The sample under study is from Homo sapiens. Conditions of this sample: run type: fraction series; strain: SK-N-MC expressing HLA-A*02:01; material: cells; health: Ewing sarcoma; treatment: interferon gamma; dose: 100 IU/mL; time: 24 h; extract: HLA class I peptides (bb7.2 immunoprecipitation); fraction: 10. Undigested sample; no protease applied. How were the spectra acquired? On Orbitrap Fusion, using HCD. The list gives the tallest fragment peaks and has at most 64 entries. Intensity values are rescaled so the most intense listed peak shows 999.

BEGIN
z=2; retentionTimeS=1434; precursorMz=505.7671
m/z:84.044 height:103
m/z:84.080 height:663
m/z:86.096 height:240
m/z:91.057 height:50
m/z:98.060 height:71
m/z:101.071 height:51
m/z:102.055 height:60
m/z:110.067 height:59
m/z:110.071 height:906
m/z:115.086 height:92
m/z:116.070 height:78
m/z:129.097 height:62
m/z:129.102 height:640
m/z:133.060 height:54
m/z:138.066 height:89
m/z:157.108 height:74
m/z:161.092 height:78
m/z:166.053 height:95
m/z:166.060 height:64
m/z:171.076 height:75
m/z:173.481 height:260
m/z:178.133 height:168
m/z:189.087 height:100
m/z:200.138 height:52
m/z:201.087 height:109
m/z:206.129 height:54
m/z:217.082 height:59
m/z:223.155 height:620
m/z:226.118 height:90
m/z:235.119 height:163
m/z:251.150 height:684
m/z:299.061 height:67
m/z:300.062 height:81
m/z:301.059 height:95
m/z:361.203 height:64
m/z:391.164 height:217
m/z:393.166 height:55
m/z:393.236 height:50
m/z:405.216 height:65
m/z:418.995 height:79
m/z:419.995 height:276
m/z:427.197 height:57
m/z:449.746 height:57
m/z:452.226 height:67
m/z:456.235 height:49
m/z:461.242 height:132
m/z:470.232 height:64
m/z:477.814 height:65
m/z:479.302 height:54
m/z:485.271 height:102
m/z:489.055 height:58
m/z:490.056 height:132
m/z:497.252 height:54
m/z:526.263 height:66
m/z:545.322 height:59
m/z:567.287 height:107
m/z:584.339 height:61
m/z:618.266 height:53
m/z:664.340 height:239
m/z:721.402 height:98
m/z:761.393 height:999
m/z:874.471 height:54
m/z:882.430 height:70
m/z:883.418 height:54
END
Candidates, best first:
1. KLQDVHAEA, probability 98%
Mods: none | Formula: C43H71N13O15 | Theoretical neutral mass: 1009.5193 Da | Precursor mass error: +0.4 ppm | Backbone bonds with an ion: 5 of 8 | Protein match: Interferon-induced protein with tetratricopeptide repeats 5 (IFIT5, Q13325) | Protein positions: 224-232 | Taxon: Homo sapiens | Neutral mass: 1009.520 Da
Peak annotations: imm E-H2O 84.044; imm K-NH3 84.080; imm L/I 86.096; imm Q 101.071; imm E 102.055; imm H 110.071; y2-H2O 201.087; b6++ 361.203; y4 427.197; b8++ 461.242; b4 485.271; p-NH3++ 497.252; y5 526.263; b5 584.339; b6 721.402; y8 882.430